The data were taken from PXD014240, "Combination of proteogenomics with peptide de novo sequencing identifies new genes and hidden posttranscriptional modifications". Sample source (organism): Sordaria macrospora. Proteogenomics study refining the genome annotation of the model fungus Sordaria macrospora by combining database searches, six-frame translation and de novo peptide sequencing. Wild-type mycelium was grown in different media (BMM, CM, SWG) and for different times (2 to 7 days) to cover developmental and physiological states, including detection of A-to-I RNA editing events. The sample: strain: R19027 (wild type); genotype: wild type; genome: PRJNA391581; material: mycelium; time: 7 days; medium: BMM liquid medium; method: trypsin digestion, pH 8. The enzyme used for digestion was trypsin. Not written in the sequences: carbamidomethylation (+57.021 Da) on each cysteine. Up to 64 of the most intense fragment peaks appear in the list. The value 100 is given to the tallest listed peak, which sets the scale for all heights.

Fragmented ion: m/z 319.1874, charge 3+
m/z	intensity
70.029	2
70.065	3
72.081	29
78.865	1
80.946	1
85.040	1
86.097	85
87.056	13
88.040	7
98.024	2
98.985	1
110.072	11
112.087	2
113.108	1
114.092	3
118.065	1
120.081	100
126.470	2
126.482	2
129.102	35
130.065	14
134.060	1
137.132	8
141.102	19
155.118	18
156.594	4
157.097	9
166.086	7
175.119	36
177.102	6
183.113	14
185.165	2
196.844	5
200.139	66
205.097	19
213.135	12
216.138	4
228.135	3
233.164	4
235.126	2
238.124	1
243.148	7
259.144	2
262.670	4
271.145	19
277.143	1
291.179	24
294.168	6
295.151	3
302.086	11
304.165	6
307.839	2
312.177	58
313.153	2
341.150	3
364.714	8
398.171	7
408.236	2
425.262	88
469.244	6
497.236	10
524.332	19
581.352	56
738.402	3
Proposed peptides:
1) NIFGVIHR (secure, 99%)
Modified residues: none
Chemical formula: C44H70N14O10
Mass error: +0.5 ppm
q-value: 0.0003
Protein's organism: Sordaria macrospora
Observed mass: 954.540 Da
Order taken from the database: N1-I2
Annotated peaks:
- 72.081: immonium V
- 86.097: immonium L/I
- 87.056: a1
- 110.072: immonium H
- 112.087: immonium R-NH3
- 120.081: immonium F
- 129.102: int GV-CO
- 156.594: y2++
- 157.097: int GV
- 175.119: y1
- 177.102: int FG-CO
- 200.139: a2
- 205.097: int FG
- 213.135: y3++
- 228.135: b2
- 262.670: y4++
- 291.179: y5++
- 294.168: y2-H2O
- 295.151: y2-NH3
- 304.165: int FGV
- 312.177: y2
- 364.714: y6++
- 408.236: y3-NH3
- 425.262: y3
- 524.332: y4
- 581.352: y5